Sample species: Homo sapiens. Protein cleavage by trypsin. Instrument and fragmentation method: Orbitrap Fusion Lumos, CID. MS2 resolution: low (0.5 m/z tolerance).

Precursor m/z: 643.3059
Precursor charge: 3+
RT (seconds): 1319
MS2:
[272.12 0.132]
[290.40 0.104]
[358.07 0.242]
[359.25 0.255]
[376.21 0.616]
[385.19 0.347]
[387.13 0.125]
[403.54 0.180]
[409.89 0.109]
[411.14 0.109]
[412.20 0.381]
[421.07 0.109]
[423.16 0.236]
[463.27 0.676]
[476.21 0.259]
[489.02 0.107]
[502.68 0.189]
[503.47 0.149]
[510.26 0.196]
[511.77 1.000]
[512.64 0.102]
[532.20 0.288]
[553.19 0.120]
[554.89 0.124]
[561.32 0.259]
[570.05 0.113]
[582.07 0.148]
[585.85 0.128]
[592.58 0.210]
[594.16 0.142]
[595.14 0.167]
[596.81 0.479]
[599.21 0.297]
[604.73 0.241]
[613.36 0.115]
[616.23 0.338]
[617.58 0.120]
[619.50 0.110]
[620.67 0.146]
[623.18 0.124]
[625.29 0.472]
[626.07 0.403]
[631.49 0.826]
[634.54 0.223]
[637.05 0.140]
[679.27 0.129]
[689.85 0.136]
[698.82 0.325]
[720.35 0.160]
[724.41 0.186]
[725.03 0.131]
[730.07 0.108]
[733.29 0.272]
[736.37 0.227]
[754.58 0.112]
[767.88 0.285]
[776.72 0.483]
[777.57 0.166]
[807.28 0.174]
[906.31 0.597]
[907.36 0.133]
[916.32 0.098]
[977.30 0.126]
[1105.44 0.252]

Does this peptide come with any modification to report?
Yes. Reportable: a TMT 6/10/11-plex tag on K17.

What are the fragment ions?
{"376.21": "y1+", "463.27": "y2+", "679.27": "y4+", "736.37": "y5+", "412.20": "y6++", "476.21": "y7++", "511.77": "y8++", "561.32": "y9++", "604.73": "y10++", "698.82": "y12++", "532.20": "b5+", "720.35": "b7+", "807.28": "b8+", "906.31": "b9+", "977.30": "b10+", "1105.44": "b11+", "553.19": "b11++", "596.81": "b12++", "625.29": "b13++", "733.29": "b15++", "776.72": "b16++", "359.25": "y1-NH3+", "385.19": "b4-H2O+", "724.41": "b15-H2O++", "767.88": "b16-H2O++", "616.23": "b13-H2O++ or b6-NH3+", "907.36": "b9+ isotope"}

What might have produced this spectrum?
#1 SNNSETSSVAQSGSESK[TMT6plex] [high]

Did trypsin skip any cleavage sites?
Missed cleavages: none.